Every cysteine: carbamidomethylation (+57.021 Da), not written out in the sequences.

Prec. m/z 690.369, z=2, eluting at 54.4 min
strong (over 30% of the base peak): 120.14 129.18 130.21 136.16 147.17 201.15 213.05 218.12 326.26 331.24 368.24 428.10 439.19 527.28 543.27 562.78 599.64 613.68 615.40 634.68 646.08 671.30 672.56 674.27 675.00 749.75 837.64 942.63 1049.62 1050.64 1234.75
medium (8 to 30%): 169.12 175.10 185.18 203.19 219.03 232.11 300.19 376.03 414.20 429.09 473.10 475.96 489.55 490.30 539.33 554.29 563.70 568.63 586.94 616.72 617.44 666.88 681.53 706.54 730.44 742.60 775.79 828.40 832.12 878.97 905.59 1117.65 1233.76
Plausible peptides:
1. ARFDAIYPDLAK	99%
Modified residues: none
Formula: C64H98N16O18
Matched intensity: 29%
Bonds covered: 6 of 11
Residues whose order the peaks leave open: A1-D4, A5-I6, P8-D9
Fragment matches:
120.14	immonium F
129.18	y1-18
136.16	immonium Y
147.17	y1
218.12	y2
331.24	y3
473.10	b4-17
490.30	b4
543.27	y5
617.44	b11^2
674.27	b6
681.53	p-18^2
1049.62	b9
1050.64	b9 13C
1233.76	b11

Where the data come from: Sample from Methylorubrum extorquens PA1. Recorded for this sample: strain: PA1; material: bacterial cells. Enzymatic digestion was performed using trypsin. Fragmentation: HCD; instrument: Orbitrap Fusion. Fragments were measured at unit resolution, so match them within 0.5 m/z.